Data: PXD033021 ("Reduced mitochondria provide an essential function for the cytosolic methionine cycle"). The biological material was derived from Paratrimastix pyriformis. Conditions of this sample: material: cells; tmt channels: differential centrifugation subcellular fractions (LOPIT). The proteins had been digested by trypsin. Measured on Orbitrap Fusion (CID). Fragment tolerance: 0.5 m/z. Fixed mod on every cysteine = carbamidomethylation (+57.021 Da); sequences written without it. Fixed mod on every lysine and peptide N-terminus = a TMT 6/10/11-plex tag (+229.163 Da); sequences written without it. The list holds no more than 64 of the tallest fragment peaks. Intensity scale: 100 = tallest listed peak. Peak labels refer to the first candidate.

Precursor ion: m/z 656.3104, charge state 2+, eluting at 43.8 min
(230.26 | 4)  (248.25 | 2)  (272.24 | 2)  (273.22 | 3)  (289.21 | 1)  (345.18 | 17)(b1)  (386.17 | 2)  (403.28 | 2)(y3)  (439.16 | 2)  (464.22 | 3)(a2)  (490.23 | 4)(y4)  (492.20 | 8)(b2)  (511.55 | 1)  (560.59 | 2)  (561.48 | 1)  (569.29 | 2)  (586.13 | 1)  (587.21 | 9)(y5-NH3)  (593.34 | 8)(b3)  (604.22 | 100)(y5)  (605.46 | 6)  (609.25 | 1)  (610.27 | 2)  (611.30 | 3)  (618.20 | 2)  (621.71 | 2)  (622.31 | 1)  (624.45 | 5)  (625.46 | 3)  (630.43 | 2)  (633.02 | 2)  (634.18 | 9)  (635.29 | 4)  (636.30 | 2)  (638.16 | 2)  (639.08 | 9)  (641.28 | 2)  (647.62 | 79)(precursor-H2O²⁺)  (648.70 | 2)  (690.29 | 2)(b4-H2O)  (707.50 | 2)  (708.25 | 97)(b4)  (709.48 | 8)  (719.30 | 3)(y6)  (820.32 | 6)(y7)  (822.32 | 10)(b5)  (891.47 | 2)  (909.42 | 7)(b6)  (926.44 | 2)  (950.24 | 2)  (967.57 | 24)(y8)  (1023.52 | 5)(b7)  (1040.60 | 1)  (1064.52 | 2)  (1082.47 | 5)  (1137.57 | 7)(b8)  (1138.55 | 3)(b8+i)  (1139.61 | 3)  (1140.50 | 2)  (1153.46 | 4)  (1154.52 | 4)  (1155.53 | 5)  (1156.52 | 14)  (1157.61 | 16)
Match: DFTDNSNNR, probability 0.99
PTMs: only the fixed ones | Formula: C50[13C]4H83N16[15N]O21 | Monoisotopic mass: 1310.6054 Da | Intensity explained: 72% | Bond coverage: 8 of 8 | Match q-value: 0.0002 | Species: Paratrimastix pyriformis | Stretches of unproven order: none